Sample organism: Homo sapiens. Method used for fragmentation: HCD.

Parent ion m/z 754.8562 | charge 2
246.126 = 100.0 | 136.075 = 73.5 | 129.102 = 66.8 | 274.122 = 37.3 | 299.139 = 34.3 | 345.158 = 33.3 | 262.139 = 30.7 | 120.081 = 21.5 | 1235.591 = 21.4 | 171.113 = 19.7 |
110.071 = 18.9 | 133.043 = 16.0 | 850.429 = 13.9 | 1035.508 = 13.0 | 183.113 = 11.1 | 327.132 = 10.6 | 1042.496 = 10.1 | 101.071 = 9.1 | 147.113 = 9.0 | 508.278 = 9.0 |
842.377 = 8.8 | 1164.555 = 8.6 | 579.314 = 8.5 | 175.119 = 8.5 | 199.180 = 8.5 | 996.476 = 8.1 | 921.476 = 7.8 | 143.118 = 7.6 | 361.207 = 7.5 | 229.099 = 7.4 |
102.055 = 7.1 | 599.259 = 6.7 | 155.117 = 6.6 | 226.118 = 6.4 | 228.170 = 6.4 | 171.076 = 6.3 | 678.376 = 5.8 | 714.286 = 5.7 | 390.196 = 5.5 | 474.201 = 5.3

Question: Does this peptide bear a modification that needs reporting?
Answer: Yes. What should be reported: carbamidomethylation on C1.

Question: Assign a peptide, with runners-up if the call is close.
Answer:
- C(cam)LAENAGDVAFVKD (very high)

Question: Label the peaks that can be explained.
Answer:
  102.055 immonium E
  120.081 immonium F
  133.043 a1
  143.118 internal VA-CO
  171.113 internal VA
  228.170 internal VK
  246.126 a2
  262.139 y2
  274.122 b2
  345.158 b3
  361.207 y3
  474.201 b4
  508.278 y4
  579.314 y5
  678.376 y6
  850.429 y8
  921.476 y9
  1035.508 y10
  1164.555 y11
  1235.591 y12

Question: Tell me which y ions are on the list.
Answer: y2, y3, y4, y5, y6, y8, y9, y10, y11 and y12.

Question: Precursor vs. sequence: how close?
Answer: +0.1 ppm, based on a calculated m/z of 754.8561.

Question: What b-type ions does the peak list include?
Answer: b2, b3 and b4.

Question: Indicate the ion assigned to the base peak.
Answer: For m/z 246.126, the assignment is a2: the first 2 residues (CL), charge 1+, minus CO.